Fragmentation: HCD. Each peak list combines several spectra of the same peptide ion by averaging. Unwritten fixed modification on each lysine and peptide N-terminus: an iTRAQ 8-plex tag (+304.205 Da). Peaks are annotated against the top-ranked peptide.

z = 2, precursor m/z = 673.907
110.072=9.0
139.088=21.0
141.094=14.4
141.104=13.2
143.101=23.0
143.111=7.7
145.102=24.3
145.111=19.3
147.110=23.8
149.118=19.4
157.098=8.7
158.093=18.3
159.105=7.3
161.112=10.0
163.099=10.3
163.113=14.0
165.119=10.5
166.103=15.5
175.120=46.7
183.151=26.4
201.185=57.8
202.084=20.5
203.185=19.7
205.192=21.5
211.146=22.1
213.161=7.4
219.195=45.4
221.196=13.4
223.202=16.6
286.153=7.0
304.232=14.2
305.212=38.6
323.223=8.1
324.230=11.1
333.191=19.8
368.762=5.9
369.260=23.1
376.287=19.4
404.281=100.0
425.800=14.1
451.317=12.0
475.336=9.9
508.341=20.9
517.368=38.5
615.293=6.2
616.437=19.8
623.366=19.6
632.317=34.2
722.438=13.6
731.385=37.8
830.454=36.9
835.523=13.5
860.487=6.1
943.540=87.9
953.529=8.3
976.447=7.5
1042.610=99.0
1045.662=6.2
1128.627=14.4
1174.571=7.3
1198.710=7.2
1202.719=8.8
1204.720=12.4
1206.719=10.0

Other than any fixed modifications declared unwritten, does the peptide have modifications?
No, none.

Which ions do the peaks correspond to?
175.12 is y1, 632.32 is y7, 731.39 is y8, 830.45 is y9, 943.54 is y10, 404.28 is b1, 517.37 is b2, 616.44 is b3, 158.09 is y1-NH3, 286.15 is y3-NH3, 615.29 is y7-NH3, 376.29 is a1, 202.08 is internal-GGS, 305.21 is tag ion

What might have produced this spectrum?
VLVVGGSQGAR, very strong

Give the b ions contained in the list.
b1, b2 and b3.

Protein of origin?
UDP-N-acetylglucosamine--N-acetylmuramyl-(pentapeptide) pyrophosphoryl-undecaprenol N-acetylglucosamine transferase (murG, P17443), residues 185 to 195.